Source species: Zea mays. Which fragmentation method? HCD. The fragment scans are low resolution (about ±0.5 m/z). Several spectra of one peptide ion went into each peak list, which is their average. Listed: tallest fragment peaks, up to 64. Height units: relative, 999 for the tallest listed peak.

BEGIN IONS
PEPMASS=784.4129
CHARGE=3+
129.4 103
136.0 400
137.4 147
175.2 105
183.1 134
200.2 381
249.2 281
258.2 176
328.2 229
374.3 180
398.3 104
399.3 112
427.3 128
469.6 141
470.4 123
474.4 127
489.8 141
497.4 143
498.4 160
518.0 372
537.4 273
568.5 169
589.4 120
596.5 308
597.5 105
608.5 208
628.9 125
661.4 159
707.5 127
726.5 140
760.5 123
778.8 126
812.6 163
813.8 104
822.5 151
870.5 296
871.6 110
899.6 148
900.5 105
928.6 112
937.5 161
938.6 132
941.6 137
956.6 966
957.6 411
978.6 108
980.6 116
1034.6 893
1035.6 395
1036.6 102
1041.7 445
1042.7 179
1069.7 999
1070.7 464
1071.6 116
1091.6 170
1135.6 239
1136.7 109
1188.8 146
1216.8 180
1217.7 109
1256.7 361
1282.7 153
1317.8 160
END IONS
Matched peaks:
374.3  y3
537.4  y4
608.5  y5
707.5  y6
822.5  y7
937.5  y8
1034.6  y9
518.0  y9²⁺
1135.6  y10
1282.7  y11
1041.7  y19²⁺
398.3  b3
497.4  b4
249.2  b4²⁺
596.5  b5
812.6  b7
899.6  b8
956.6  b9
1069.7  b10
1216.8  b11
1317.8  b12
258.2  y2-NH3
980.6  b18-H2O²⁺
568.5  y10²⁺ or a5
778.8  parent-H2O³⁺
136.0  Y immonium
597.5  b5 iso1
813.8  b7 iso1
900.5  b8 iso1
957.6  b9 iso1
1035.6  y9 iso1
1070.7  b10 iso1
1136.7  y10 iso1
1217.7  b11 iso1
ID: RIQVVSESGLFTPDDVAYVQK
Confidence: 0.99
Bonds covered: 16 of 20 | Order not shown by the fragments: R1-I2, S6-E7, V19-K21